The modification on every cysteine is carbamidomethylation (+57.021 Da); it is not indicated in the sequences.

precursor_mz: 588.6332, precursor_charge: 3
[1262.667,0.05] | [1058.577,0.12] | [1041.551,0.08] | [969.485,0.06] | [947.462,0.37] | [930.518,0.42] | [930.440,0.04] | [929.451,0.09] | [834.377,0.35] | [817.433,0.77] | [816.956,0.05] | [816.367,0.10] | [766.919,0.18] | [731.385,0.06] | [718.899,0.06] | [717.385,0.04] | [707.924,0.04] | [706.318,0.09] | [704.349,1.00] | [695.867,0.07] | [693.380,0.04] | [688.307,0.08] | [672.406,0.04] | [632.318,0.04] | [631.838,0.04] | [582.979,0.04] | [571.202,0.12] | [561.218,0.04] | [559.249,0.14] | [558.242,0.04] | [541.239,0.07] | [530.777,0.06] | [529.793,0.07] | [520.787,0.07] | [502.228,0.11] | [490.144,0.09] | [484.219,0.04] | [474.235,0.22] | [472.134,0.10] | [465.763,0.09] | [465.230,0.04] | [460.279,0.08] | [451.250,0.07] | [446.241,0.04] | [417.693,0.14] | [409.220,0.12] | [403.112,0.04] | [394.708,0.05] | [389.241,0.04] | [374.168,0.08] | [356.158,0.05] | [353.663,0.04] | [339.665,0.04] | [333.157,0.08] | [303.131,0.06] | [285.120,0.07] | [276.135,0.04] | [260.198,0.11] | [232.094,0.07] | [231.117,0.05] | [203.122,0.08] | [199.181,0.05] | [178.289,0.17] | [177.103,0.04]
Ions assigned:
m/z 260.198: y2
m/z 389.241: y3
m/z 460.279: y4
m/z 704.349: y6
m/z 817.433: y7
m/z 409.220: y7++
m/z 930.518: y8
m/z 465.763: y8++
m/z 1058.577: y9
m/z 529.793: y9++
m/z 1262.667: y11
m/z 631.838: y11++
m/z 695.867: y12++
m/z 731.385: y13++
m/z 232.094: b3
m/z 303.131: b4
m/z 374.168: b5
m/z 502.228: b6
m/z 559.249: b7
m/z 706.318: b8
m/z 834.377: b9
m/z 947.462: b10
m/z 1041.551: y9-NH3
m/z 520.787: y9-H2O++
m/z 285.120: b4-H2O
m/z 356.158: b5-H2O
m/z 484.219: b6-H2O
m/z 541.239: b7-H2O
m/z 688.307: b8-H2O
m/z 816.367: b9-H2O
m/z 929.451: b10-H2O
m/z 930.440: b10-NH3
m/z 474.235: a6
m/z 276.135: int. FQ
m/z 333.157: int. QGF
m/z 446.241: int. GFQL
Peptide call: SGSAAQGFQLLDEAELK (secure)
PTMs: none | Theoretical neutral mass: 1762.8737 Da | Intensity explained: 75% | Cleavages seen: 12 of 16 | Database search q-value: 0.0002 | Protein: Recombination-associated protein RdgC (rdgC, Q8XEA1) | Position in protein: 182-198 | Species: Escherichia coli

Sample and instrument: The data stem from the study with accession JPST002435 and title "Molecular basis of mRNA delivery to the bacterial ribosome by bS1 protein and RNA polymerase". The sample material stems from Escherichia coli. Sample details: fraction: peptide SEC fraction 9. The digesting enzyme was trypsin. The fragmentation method was HCD, and the measurements were made on Orbitrap Fusion Lumos.